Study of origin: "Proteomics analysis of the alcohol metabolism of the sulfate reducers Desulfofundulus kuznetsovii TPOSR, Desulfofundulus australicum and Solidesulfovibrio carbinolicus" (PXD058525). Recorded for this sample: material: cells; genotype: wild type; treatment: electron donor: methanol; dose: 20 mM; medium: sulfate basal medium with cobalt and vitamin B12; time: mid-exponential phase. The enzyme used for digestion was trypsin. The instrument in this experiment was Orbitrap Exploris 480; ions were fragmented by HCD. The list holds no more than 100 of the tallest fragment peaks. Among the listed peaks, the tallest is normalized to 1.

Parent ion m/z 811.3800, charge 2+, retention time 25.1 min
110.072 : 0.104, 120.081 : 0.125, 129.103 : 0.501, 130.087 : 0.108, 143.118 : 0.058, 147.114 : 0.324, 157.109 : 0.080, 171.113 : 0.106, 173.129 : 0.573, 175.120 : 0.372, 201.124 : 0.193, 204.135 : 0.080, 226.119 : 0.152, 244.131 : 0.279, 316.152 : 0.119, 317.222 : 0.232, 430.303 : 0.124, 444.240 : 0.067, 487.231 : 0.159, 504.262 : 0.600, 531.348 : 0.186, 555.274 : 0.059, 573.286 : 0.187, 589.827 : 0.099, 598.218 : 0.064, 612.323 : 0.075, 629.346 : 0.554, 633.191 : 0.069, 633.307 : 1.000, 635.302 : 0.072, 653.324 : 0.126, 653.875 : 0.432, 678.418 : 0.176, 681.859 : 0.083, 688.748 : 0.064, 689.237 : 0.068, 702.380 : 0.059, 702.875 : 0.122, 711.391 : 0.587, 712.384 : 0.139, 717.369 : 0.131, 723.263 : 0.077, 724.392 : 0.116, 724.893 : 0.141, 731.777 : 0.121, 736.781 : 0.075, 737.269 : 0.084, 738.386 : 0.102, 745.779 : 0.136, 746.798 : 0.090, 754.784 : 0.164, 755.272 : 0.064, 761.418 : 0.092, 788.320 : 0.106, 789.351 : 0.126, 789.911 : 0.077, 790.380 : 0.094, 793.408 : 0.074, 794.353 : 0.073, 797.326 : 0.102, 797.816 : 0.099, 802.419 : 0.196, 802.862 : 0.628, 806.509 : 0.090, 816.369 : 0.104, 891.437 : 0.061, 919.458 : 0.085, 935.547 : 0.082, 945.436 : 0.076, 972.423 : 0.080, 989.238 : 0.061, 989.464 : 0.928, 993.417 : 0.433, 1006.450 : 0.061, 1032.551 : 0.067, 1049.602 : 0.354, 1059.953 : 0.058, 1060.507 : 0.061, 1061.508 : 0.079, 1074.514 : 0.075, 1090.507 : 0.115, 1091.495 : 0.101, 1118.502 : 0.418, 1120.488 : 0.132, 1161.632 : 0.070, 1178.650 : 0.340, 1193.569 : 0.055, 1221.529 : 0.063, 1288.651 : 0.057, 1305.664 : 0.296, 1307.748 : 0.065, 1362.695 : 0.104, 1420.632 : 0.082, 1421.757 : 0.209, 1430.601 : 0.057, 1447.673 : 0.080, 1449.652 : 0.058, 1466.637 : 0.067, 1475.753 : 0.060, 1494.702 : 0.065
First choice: RIMLDNMDEPTMR
Assignment confidence: 0.90
Theoretical neutral mass: 1620.7422 Da | Protein match: nicotinate-nucleotide diphosphorylase (carboxylating) (nadC, A0A4P6HKR6) | Precursor neutral mass: 1620.745 Da
Peak annotations: y1 (175.120); y4 (504.262); y5 (633.307); y8 (993.417); y10 (1221.529); b5 (629.346); b8 (989.464); b9 (1118.502); y1-H2O (157.109); y4-NH3 (487.231); b5-NH3 (612.323); b8-NH3 (972.423); a9 (1090.507); precursor-NH3++ (802.862)